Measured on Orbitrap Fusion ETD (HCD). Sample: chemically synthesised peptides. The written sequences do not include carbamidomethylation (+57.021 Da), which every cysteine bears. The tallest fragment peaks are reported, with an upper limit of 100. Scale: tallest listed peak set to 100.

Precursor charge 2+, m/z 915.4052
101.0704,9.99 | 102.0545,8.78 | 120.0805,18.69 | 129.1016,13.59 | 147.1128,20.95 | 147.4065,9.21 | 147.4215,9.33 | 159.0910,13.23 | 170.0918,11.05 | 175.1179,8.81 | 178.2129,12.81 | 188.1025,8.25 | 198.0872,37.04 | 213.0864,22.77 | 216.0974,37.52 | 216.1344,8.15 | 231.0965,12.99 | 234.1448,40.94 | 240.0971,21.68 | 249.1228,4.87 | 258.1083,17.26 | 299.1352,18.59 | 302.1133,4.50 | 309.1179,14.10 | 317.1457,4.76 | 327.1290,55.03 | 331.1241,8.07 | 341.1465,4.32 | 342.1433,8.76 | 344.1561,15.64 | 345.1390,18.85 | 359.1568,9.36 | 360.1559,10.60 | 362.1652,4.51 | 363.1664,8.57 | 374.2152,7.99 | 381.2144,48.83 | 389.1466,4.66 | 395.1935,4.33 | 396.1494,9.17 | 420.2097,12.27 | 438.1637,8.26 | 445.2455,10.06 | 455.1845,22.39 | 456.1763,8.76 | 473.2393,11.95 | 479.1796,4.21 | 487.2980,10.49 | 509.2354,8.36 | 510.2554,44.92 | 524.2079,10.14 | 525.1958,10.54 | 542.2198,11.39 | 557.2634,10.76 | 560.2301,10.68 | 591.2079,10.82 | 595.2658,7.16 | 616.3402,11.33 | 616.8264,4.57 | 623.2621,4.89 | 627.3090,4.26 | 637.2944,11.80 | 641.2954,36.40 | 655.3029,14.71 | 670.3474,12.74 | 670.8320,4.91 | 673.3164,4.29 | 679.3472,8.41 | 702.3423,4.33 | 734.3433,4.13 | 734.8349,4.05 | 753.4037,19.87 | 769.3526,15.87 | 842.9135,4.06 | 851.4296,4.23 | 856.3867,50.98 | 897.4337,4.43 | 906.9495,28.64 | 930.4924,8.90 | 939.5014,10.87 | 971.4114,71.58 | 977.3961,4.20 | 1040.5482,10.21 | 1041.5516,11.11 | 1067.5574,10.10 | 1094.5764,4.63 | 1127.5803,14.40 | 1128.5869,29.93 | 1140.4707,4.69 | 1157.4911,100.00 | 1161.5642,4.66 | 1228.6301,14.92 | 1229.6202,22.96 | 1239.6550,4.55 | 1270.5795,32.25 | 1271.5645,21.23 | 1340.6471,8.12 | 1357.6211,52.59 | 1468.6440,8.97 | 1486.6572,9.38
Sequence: GGTEQSLWDSQMEFSK
Probability correct: 99%
Monoisotopic mass: 1828.7938 Da; Matched intensity: 59%; Bonds covered: 12 of 15; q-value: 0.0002
Annotation:
1157.4911 → y9
971.4114 → y8
327.1290 → b4-H2O
856.3867 → y7
381.2144 → y3
510.2554 → y4
234.1448 → y2
216.0974 → b3
198.0872 → b3-H2O
641.2954 → y5
1270.5795 → y10
213.0864 → int(TE-H2O)
455.1845 → b5-H2O
240.0971 → int(EQ-H2O)
1271.5645 → y10+i
147.1128 → y1
345.1390 → b4
120.0805 → imm. F
258.1083 → int(EQ)
769.3526 → y6
655.3029 → b7-H2O
129.1016 → y1-H2O
159.0910 → imm. W
231.0965 → int(TE)
542.2198 → b6-H2O
560.2301 → b6
101.0704 → imm. Q
359.1568 → int(TEQ)
1468.6440 → y12-NH3
102.0545 → imm. E
456.1763 → b5-NH3
188.1025 → a3
216.1344 → y2-H2O
331.1241 → int(DSQ)
317.1457 → a4
1140.4707 → y9-NH3
389.1466 → int(WDS)
302.1133 → int(WD)
341.1465 → int(TEQ-H2O)
673.3164 → b7